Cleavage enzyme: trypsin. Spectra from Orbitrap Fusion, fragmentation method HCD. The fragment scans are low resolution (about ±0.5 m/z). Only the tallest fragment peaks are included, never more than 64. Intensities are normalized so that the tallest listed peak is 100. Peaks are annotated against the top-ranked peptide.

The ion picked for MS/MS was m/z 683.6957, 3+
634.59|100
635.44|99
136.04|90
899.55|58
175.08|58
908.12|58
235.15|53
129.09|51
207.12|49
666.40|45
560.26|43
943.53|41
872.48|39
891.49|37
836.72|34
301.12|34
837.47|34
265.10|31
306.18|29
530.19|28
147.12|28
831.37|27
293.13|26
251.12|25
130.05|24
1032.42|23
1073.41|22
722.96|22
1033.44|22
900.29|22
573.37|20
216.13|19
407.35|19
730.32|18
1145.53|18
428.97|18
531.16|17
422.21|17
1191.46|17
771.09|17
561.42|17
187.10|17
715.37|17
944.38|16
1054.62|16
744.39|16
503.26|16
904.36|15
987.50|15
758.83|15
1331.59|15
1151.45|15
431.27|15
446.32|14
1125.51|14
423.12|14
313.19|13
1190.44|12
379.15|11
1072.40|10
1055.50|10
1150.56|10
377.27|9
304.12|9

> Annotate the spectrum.
m/z 175.08: y1 +R
m/z 431.27: y3 +KQ
m/z 216.13: y3²⁺
m/z 1032.42: y9
m/z 1331.59: y12 +SVI
m/z 666.40: y12²⁺
m/z 722.96: y13²⁺ +L
m/z 836.72: y15²⁺ +NN
m/z 872.48: y16²⁺ +A
m/z 908.12: y17²⁺ +A
m/z 943.53: y18²⁺ +A
m/z 235.15: b2 +YA
m/z 306.18: b3 +A
m/z 377.27: b4 +A
m/z 771.09: y14-H2O²⁺
m/z 207.12: a2
m/z 573.37: y10²⁺ or b12²⁺
m/z 904.36: y7 or b9
m/z 1145.53: b12 or y10
m/z 136.04: Imm-Y

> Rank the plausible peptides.
YAAANNLSVIGATKEDKQR
Estimated probability: 99%
Runners-up: n/a

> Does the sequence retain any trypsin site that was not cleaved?
Uncut after K14 and K17; total 2.